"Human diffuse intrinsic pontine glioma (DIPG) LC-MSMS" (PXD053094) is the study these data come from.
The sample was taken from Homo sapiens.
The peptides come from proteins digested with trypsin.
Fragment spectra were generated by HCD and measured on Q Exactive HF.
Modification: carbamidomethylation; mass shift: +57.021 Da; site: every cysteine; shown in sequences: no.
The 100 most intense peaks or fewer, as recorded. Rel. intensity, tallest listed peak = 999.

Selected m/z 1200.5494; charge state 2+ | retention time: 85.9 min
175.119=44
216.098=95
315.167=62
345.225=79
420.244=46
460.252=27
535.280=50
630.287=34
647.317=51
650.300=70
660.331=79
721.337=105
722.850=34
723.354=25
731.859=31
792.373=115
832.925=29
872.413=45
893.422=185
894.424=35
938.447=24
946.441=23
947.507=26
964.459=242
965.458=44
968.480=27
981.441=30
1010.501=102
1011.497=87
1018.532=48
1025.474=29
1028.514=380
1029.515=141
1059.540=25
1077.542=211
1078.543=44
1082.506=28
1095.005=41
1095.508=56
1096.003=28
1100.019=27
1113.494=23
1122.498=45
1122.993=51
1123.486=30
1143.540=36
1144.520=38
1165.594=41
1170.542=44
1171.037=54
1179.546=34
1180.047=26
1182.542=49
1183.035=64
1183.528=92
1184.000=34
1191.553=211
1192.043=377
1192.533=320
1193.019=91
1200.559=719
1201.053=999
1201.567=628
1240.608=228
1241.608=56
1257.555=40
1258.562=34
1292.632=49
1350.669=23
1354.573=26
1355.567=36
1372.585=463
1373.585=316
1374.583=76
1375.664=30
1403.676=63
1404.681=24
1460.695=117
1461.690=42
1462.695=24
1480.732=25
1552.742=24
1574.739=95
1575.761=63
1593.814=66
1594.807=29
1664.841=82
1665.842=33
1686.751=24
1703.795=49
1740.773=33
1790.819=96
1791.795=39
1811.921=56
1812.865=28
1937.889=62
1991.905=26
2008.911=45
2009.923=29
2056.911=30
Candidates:
1. NPPGFAFVEFEDPRDAEDAVR and a sodium ion in place of a proton (+21.982 Da), position not fixed by the fragments (35%)
2. other (65%)
Precursor neutral mass: 2399.084 Da
Ion assignments: y1 at 175.12; y3 at 345.23; y4 at 460.25; y6 at 660.33; y9 at 1028.51; y10 at 1143.54; y19²⁺ at 1095.01; b9 at 981.44; b11 at 1257.56; b12 at 1372.59; b15 at 1740.77; b20²⁺ at 1113.49; y9-H2O at 1010.50; b12-H2O at 1354.57; b12-NH3 at 1355.57; parent-H2O²⁺ at 1191.55; parent-NH3²⁺ at 1192.04; y9-H2O M+1 at 1011.50; y9 M+1 at 1029.52; y19²⁺ M+1 at 1095.51; y19²⁺ M+2 at 1096.00; b11 M+1 at 1258.56; b12 M+1 at 1373.59; b12 M+2 at 1374.58